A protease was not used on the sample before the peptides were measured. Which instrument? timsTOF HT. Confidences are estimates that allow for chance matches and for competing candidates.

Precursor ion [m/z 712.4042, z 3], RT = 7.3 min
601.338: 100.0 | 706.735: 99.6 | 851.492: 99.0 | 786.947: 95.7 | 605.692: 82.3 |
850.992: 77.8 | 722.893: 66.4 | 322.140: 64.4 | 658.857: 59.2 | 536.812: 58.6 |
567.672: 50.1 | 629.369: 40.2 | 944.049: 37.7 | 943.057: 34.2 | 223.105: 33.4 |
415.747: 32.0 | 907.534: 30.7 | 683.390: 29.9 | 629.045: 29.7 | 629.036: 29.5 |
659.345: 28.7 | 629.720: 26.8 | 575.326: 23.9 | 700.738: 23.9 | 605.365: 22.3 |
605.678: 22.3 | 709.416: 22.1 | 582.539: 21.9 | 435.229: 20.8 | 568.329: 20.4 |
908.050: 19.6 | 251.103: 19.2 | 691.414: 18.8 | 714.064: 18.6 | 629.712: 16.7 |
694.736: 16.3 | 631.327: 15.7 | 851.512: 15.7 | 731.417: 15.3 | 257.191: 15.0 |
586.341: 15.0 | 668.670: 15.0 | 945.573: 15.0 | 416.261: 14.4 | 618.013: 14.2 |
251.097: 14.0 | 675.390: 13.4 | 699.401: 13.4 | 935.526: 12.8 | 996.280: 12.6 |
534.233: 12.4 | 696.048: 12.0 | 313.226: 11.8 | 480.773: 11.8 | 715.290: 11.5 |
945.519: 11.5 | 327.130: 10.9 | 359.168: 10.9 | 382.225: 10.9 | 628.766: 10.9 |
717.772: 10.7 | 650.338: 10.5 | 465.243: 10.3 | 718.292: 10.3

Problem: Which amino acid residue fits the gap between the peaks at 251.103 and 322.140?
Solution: The gap equals 71.037 and corresponds to alanine (A), which has a residue mass of 71.037.

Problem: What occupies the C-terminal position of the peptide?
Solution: The residue is arginine (R).

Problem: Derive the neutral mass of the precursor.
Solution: 2134.191 Da. Working: subtract the proton mass 1.00728 from the m/z, then multiply by 3.

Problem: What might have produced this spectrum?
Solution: SYAIKKKDELERVAKSNR
Estimated confidence: secure, 99%

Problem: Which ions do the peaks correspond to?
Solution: 223.105 a2, 251.103 b2, 313.226 internal AIK, 322.140 b3, 359.168 y3-NH3, 415.747 y7++, 435.229 b4, 536.812 y9++, 575.326 y5, 601.338 y10++, 629.036 y16+++, 629.369 y16+++ iso1, 650.338 y11-NH3++, 658.857 y11++, 683.390 y17+++, 691.414 b6, 706.735 parent-NH3+++, 722.893 y12++, 731.417 b12++, 786.947 y13++, 850.992 y14++, 851.492 y14++ iso1, 907.534 y15++, 943.057 y16++